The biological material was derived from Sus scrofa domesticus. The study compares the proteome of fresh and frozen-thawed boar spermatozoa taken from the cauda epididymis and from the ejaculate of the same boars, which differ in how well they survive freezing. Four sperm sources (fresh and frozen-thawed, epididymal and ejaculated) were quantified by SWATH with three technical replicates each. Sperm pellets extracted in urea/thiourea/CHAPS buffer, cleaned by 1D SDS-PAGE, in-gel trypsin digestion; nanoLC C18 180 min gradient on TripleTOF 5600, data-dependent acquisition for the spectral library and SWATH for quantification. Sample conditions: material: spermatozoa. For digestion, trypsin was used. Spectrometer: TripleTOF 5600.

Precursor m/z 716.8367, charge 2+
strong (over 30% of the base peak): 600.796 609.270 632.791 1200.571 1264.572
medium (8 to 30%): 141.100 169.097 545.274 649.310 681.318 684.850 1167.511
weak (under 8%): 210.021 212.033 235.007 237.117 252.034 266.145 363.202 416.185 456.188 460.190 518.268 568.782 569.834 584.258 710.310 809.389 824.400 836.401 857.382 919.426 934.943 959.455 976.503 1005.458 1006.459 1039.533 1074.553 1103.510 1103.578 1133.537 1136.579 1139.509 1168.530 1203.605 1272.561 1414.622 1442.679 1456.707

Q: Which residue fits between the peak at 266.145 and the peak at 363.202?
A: Gap of 97.057 observed, consistent with residue mass 97.053 for proline (P).

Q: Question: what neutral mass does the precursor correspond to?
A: The value is 1431.659 Da, the product of (m/z − 1.00728) and 2.

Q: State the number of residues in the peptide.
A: The peptide is 13 residues long.

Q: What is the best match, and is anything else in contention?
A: {"APPPTC(+57.02)TVPM(+15.99)M(+15.99)AK": 0.99}

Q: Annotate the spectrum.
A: 609.27 y5; 809.39 y7; 1167.51 y10; 584.26 y10 2+; 1264.57 y11; 632.79 y11 2+; 681.32 y12 2+; 169.10 b2; 266.15 b3; 363.20 b4; 824.40 b8; 545.27 y5-CH4SO; 1200.57 y11-CH4SO; 141.10 a2; 456.19 internal-PPTC(+57.02)

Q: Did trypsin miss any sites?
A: None were missed.

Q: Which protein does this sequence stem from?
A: IQ domain-containing protein N (A0A8D0XMN2), residues 743 to 755 (other genes whose proteins hold it: 7).